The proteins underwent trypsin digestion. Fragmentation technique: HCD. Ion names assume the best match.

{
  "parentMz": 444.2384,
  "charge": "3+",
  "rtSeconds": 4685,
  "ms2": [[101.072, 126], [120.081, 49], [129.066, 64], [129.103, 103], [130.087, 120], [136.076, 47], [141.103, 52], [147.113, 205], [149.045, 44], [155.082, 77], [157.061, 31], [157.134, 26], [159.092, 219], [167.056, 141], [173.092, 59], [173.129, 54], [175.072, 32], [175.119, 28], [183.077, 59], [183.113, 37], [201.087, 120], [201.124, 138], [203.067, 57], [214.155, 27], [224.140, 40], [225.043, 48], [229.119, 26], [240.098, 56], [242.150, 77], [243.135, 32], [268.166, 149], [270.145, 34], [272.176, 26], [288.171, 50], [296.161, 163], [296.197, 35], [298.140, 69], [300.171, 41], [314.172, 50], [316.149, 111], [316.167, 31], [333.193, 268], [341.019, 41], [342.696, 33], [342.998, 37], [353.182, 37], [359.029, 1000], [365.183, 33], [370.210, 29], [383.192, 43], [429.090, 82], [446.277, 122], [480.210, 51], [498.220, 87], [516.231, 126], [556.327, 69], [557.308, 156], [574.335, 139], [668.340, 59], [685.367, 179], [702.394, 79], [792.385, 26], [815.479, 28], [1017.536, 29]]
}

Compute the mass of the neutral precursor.
1329.693 Da; that is (m/z − 1.00728) times 3.

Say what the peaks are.
147.11: y1, 333.19: y2, 446.28: y3, 574.34: y4, 702.39: y5, 815.48: y6, 1017.54: y8, 201.09: b2, 314.17: b3, 516.23: b5, 129.10: y1-H2O, 130.09: y1-NH3, 316.17: y2-NH3, 556.33: y4-H2O, 557.31: y4-NH3, 685.37: y5-NH3, 183.08: b2-H2O, 296.16: b3-H2O, 383.19: b4-H2O, 498.22: b5-H2O, 173.09: a2, 173.13: internal IS-CO, 175.07: internal SD-CO, 183.11: internal IS-H2O, 201.12: internal IS, 203.07: internal SD, 214.16: internal LQ-CO, 229.12: internal DL, 242.15: internal LQ, 272.18: internal LW-CO, 298.14: internal ISD-H2O, 300.17: internal LW, 316.15: internal ISD, 370.21: internal LQQ, 101.07: immonium Q, 159.09: immonium W

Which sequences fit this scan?
EAISDLQQLWK
Assignment confidence: 0.99